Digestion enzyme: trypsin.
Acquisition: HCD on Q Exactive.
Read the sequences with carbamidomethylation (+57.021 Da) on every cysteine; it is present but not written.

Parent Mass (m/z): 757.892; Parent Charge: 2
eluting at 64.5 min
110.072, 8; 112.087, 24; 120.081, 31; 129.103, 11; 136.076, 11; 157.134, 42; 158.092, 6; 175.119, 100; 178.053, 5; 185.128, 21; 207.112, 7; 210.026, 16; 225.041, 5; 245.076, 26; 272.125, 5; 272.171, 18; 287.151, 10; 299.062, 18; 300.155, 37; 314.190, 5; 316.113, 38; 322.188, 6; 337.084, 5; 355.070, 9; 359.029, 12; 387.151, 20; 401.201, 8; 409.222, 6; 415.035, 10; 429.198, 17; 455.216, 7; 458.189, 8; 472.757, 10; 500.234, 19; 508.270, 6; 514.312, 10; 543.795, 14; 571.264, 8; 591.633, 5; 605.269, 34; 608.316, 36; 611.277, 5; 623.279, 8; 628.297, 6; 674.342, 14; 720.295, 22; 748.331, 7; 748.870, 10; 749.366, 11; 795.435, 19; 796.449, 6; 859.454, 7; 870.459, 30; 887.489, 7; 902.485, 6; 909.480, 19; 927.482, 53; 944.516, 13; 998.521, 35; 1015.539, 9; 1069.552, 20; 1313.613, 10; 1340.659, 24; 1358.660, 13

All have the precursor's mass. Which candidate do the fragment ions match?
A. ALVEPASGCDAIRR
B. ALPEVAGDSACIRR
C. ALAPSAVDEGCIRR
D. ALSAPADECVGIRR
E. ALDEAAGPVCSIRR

E.

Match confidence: 99%
Assignments:
175.119,y1
927.482,y8-17
157.134,a2
316.113,int. DEA
300.155,b3
608.316,y11^2+
998.521,y9-17
870.459,y7-17
245.076,int. DE
112.087,imm R-17
1340.659,b13
185.128,b2
387.151,int. DEAA
1069.552,y10-17
500.234,b5
429.198,b4
674.342,y5-17
543.795,y10^2+
944.516,y8
1313.613,y12-17
514.312,y4-17
472.757,y8^2+
1015.539,y9
401.201,a4
571.264,b6
887.489,y7
628.297,b7
508.270,y9^2+
158.092,y1-17
272.125,int. EAA
314.190,y2-17